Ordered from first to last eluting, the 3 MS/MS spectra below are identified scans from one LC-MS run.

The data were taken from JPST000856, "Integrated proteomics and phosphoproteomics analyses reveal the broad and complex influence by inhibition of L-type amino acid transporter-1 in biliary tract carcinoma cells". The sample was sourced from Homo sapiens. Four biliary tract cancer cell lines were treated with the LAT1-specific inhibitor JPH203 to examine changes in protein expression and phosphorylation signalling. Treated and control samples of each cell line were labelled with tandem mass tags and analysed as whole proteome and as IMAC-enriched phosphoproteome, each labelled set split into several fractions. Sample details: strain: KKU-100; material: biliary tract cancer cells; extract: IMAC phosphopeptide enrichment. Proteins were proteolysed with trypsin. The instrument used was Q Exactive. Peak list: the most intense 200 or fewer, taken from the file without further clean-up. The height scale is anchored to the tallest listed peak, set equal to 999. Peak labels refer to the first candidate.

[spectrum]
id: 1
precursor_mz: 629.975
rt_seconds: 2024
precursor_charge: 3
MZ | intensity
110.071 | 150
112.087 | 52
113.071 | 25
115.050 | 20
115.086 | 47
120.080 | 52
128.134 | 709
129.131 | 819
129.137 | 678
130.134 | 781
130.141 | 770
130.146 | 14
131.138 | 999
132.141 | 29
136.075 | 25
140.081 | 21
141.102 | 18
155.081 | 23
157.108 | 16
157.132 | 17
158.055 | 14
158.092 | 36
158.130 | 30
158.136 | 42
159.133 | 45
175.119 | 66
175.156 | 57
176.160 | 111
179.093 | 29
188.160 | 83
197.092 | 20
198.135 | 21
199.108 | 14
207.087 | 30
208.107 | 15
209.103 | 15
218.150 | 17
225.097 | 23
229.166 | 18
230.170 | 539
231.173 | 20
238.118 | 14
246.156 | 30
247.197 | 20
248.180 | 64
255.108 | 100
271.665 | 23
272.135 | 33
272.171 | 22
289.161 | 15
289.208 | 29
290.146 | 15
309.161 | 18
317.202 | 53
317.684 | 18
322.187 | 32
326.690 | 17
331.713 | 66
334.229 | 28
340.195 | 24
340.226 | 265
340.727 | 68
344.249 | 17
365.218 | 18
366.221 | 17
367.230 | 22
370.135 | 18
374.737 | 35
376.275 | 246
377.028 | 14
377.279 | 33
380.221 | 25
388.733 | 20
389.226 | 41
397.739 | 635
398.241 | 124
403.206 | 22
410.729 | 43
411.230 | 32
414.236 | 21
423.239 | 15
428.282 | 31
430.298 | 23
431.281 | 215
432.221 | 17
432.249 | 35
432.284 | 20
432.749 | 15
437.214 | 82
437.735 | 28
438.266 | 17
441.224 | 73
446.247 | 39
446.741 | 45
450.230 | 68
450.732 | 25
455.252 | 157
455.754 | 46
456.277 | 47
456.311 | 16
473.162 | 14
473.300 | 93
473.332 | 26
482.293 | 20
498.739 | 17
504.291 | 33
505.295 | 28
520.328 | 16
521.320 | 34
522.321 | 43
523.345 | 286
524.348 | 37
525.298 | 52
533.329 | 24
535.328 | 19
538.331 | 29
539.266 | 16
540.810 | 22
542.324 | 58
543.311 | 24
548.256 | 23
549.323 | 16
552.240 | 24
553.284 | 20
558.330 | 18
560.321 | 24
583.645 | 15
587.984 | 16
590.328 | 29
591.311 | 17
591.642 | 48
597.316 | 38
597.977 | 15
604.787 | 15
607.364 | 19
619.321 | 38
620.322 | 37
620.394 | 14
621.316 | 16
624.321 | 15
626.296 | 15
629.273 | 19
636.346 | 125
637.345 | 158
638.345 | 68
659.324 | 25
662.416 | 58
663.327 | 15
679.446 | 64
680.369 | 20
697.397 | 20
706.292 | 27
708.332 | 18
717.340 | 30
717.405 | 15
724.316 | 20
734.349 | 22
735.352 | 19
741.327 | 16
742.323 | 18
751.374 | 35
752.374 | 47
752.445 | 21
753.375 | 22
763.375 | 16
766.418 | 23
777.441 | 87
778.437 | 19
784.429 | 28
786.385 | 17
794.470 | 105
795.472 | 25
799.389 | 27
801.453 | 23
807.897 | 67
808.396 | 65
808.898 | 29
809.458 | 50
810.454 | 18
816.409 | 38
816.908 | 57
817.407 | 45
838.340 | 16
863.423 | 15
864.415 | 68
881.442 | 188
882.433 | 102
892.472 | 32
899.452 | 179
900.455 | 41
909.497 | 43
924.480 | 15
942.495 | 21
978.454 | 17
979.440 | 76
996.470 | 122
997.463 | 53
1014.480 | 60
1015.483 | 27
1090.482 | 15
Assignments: y1 at 376.275; y2 at 523.345; y3 at 679.446; y3 2+ at 340.226; y4 at 794.470; y4 2+ at 397.739; y5 at 909.497; y5 2+ at 455.252; b1 at 317.202; b2 at 473.300; b4 at 697.397; y3-NH3 at 662.416; y3-NH3 2+ at 331.713; y4-NH3 at 777.441; y4-H2O 2+ at 388.733; y4-NH3 2+ at 389.226; y5-NH3 at 892.472; y5-H2O 2+ at 446.247; y5-NH3 2+ at 446.741; y9-H3PO4 2+ at 659.324; b2-NH3 at 456.277; b3-H2O at 542.324; b3-NH3 at 543.311; b3-H2O 2+ at 271.665; b4-NH3 at 680.369; b4-H2O 2+ at 340.195; b5-H3PO4 at 766.418; b6-H3PO4 at 881.442; b6-H3PO4 2+ at 441.224; b7-H3PO4 at 996.470; b7-H3PO4 2+ at 498.739; a1 at 289.208; p-H3PO4 3+ at 597.316; internal-SH-H2O at 207.087; internal-SH at 225.097; internal-DR at 272.135; imm H at 110.071; imm R-NH3 at 112.087; imm F at 120.080; intact tag at 230.170; reporter at 128.134; reporter at 129.131; reporter at 129.137; reporter at 130.134; reporter at 130.141; reporter at 130.146; reporter at 131.138; reporter 13C at 132.141; intact tag 13C at 231.173; y3 2+ 13C at 340.727; y1 13C at 377.279; y4 2+ 13C at 398.241; y5 2+ 13C at 455.754; y2 13C at 524.348; y4 13C at 795.472
Best match: (+229.16)-SRSHS(+79.97)DN(+0.98)DRFK(+229.16)
Confidence in the match: 0.90
Molecular formula: C70[13C]8H125N22[15N]2O28P; Share of listed intensity explained: 65%; Bond coverage: 8 of 10

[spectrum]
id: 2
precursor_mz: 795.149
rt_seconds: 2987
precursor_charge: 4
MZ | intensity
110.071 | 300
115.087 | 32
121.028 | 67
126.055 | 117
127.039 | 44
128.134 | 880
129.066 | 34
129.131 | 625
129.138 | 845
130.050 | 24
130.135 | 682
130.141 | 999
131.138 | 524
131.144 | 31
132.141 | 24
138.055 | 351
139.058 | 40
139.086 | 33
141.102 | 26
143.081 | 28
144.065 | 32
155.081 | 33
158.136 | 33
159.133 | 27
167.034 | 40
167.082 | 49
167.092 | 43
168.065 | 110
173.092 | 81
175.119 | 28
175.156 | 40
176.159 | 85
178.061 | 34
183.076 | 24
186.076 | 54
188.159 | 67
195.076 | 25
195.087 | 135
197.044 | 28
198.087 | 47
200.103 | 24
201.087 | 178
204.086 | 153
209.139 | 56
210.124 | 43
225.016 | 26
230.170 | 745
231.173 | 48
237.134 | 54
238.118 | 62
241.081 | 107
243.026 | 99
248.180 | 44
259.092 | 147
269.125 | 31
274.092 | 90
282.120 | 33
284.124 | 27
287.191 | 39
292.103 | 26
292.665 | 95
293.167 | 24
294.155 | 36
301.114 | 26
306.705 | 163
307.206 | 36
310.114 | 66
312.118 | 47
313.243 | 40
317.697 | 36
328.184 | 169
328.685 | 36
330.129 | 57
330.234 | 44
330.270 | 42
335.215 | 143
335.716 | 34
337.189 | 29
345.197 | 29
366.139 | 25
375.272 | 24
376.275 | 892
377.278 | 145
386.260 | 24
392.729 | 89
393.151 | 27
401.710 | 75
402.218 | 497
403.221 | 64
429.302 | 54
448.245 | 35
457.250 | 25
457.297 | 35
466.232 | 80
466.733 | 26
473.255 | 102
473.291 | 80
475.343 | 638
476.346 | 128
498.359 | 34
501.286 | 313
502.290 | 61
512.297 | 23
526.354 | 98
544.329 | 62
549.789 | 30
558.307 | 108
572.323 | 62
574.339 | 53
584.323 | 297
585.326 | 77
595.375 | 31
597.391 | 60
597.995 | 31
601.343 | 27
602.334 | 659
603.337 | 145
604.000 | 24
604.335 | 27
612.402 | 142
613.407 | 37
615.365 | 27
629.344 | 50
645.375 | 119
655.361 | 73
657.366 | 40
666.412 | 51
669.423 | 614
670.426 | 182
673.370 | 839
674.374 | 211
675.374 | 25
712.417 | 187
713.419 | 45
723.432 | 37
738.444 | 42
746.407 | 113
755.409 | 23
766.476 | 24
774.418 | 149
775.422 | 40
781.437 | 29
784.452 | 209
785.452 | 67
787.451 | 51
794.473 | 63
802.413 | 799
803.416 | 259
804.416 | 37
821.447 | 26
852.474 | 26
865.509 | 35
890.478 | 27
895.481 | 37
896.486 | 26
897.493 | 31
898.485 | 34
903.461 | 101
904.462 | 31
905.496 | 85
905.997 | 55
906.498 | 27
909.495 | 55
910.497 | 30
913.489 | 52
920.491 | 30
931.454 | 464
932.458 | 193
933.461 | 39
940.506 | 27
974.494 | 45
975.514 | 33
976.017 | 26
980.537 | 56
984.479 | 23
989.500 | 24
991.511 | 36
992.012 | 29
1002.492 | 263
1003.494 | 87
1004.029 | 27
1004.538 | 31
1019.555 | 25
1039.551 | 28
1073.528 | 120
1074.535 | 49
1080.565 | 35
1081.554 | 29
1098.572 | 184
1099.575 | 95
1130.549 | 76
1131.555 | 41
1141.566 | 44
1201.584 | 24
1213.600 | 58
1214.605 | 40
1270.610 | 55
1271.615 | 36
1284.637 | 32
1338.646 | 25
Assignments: y1 at 376.275; y2 at 475.343; y3 at 612.402; y3 2+ at 306.705; y4 at 669.423; y4 2+ at 335.215; y5 at 784.452; y5 2+ at 392.729; y6 at 913.489; y6 2+ at 457.250; y8 at 1098.572; y8 2+ at 549.789; y22 2+ at 1338.646; b1 at 287.191; b2 at 402.218; b3 at 501.286; b4 at 602.334; b5 at 673.370; b6 at 802.413; b7 at 931.454; b8 at 1002.492; b9 at 1073.528; b10 at 1130.549; b11 at 1201.584; y3-NH3 at 595.375; y6-H2O at 895.481; y6-H2O 2+ at 448.245; y8-H2O at 1080.565; y8-NH3 at 1081.554; b4-H2O at 584.323; b5-H2O at 655.361; b8-H2O at 984.479; b12-H3PO4 at 1270.610; b15-H3PO4 2+ at 898.485; a3 at 473.291; a4 at 574.339; a5 at 645.375; a6 at 774.418; a7 at 903.461; a8 at 974.494; internal-AA-CO at 115.087; internal-AG at 129.066; internal-AA at 143.081; internal-TA-H2O at 155.081; internal-GH-CO at 167.092; internal-TA at 173.092; internal-AE-H2O at 183.076; internal-GH at 195.087; internal-AAG at 200.103; internal-AE at 201.087; internal-HV-CO at 209.139; internal-HV at 237.134; internal-EE-H2O at 241.081; internal-EE at 259.092; internal-GHV at 294.155; internal-N(+0.98)GH at 310.114; internal-AEE-H2O at 312.118; internal-AEE at 330.129; internal-AK(+229.16) at 429.302; internal-PAK(+229.16) at 526.354; internal-PAK(+229.16)A at 597.391; imm H at 110.071; intact tag at 230.170; reporter at 128.134; reporter at 129.131; reporter at 129.138; reporter at 130.135; reporter at 130.141; reporter at 131.138; reporter at 131.144; reporter 13C at 132.141; intact tag 13C at 231.173; y3 2+ 13C at 307.206; y4 2+ 13C at 335.716; y1 13C at 377.278; b2 13C at 403.221; y2 13C at 476.346; b3 13C at 502.290; b4-H2O 13C at 585.326; b4 13C at 603.337; b4 13C2 at 604.335; y3 13C at 613.407; y4 13C at 670.426; b5 13C at 674.374; b5 13C2 at 675.374; a6 13C at 775.422; y5 13C at 785.452; b6 13C at 803.416; b6 13C2 at 804.416; y6-H2O 13C at 896.486; a7 13C at 904.462; b7 13C at 932.458; b7 13C2 at 933.461; b8 13C at 1003.494; b9 13C at 1074.535; y8 13C at 1099.575; b10 13C at 1131.555; b12-H3PO4 13C at 1271.615
Best match: (+229.16)-GDVTAEEAAGAS(+79.97)PAK(+229.16)ANGQEN(+0.98)GHVK(+229.16) isolated at M+1
Confidence in the match: 0.90
Molecular formula: C122[13C]12H218N34[15N]3O49P; Share of listed intensity explained: 78%; Bond coverage: 18 of 24

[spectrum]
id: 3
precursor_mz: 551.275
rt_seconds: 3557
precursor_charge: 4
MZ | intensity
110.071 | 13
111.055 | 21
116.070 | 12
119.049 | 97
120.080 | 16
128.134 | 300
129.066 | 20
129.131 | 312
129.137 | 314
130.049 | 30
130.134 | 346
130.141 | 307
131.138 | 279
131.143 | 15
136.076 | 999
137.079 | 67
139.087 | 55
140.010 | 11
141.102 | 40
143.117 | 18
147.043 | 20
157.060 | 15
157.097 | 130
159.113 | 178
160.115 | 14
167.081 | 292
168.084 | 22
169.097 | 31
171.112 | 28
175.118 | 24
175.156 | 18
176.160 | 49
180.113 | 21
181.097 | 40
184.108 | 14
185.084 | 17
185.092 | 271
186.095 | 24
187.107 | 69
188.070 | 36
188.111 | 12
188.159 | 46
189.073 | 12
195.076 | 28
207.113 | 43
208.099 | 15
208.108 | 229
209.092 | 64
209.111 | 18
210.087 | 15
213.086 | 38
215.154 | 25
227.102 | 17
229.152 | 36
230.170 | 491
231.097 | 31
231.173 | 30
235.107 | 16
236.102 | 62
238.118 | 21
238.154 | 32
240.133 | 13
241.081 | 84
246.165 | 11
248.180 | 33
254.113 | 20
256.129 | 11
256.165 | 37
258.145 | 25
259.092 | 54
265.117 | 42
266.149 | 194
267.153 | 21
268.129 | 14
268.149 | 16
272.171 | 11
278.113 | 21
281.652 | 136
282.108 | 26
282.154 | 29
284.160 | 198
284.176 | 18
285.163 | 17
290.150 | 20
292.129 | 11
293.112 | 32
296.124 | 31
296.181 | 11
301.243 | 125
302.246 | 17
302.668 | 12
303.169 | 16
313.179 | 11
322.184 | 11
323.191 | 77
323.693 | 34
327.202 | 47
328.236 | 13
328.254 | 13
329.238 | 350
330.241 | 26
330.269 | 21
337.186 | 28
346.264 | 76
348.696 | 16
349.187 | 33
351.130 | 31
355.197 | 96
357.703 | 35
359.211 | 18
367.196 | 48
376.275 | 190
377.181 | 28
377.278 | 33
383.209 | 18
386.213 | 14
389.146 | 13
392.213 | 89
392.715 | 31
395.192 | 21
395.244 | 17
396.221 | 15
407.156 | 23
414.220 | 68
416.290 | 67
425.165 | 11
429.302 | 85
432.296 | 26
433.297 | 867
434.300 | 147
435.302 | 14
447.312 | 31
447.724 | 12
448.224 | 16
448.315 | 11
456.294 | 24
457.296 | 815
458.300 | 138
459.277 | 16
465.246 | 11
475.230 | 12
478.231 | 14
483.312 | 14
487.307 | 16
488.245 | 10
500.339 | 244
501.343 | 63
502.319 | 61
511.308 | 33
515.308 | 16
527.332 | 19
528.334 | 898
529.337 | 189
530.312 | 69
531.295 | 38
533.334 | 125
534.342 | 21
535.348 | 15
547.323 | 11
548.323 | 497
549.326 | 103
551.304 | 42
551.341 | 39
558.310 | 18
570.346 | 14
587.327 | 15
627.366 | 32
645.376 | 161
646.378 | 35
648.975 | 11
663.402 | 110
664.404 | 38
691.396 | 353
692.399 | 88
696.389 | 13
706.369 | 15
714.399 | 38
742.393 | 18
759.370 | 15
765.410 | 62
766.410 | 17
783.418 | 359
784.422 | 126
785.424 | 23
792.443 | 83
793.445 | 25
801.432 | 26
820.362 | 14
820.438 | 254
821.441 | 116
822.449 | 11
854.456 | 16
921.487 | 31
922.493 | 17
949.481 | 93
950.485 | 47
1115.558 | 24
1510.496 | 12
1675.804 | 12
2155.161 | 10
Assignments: y1 at 376.275; y2 at 433.297; y3 at 548.323; y4 at 645.376; y4 2+ at 323.191; b1 at 329.238; b2 at 457.296; b3 at 528.334; b4 at 691.396; b5 at 820.438; b6 at 949.481; y3-H2O at 530.312; y3-NH3 at 531.295; y3-NH3 2+ at 266.149; y4-H2O at 627.366; y5-H2O at 714.399; y5-H2O 2+ at 357.703; y6-H2O at 801.432; b3-NH3 at 511.308; b8-H3PO4 at 1115.558; a1 at 301.243; a2 at 429.302; a3 at 500.339; a4 at 663.402; a5 at 792.443; a6 at 921.487; internal-VA-CO at 143.117; internal-SP-CO at 157.097; internal-SP-H2O at 167.081; internal-VA at 171.112; internal-SP at 185.092; internal-AY-CO at 207.113; internal-EP-H2O at 209.092; internal-PN(+0.98) at 213.086; internal-EP at 227.102; internal-EE-CO at 231.097; internal-AY at 235.107; internal-VAS-H2O at 240.133; internal-EE-H2O at 241.081; internal-VAS at 258.145; internal-EE at 259.092; internal-YE-CO at 265.117; internal-YE at 293.112; imm Y at 136.076; intact tag at 230.170; reporter at 128.134; reporter at 129.131; reporter at 129.137; reporter at 130.134; reporter at 130.141; reporter at 131.138; reporter at 131.143; imm Y 13C at 137.079; internal-SP-H2O 13C at 168.084; internal-SP 13C at 186.095; intact tag 13C at 231.173; a1 13C at 302.246; y4 2+ 13C at 323.693; b1 13C at 330.241; y1 13C at 377.278; y2 13C at 434.300; y2 13C2 at 435.302; b2 13C at 458.300; a3 13C at 501.343; b3 13C at 529.337; y3 13C at 549.326; y4 13C at 646.378; a4 13C at 664.404; b4 13C at 692.399; a5 13C at 793.445; b5 13C at 821.441; b5 13C2 at 822.449; a6 13C at 922.493; b6 13C at 950.485
Best match: (+229.16)-VQAYEEPS(+79.97)VASSPN(+0.98)GK(+229.16)
Confidence in the match: 0.90
Molecular formula: C87[13C]8H151N20[15N]2O35P; Share of listed intensity explained: 73%; Bond coverage: 10 of 15